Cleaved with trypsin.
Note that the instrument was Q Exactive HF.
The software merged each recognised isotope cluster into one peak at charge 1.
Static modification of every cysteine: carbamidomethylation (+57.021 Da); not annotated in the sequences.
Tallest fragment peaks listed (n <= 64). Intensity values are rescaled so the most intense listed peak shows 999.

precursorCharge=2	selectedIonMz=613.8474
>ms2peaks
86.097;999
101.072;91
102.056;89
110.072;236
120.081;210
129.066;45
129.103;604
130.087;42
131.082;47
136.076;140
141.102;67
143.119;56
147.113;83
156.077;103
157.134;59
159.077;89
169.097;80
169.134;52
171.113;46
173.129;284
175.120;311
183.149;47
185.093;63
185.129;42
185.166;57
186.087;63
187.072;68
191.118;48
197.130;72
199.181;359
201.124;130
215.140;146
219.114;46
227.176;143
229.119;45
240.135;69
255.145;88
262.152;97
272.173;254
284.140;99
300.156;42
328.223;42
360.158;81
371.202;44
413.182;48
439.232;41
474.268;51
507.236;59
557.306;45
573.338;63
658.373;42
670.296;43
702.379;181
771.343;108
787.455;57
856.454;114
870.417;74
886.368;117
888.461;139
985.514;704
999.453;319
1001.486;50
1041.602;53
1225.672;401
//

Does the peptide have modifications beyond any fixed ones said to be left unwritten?
No, none to report.

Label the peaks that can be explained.
86.097 = imm L/I, 102.056 = imm E, 175.120 = y1, 300.156 = internal IAD, 413.182 = internal PWE, 474.268 = y4, 557.306 = y9++, 573.338 = y5, 702.379 = y6, 888.461 = y7, 985.514 = y8

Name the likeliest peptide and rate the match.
{"LKPWEVIADR": "99%"}

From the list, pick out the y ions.
y1, y4, y5, y6, y7, y8 and y9.

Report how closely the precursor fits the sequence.
The error is -1.4 ppm relative to the theoretical m/z of 613.8482.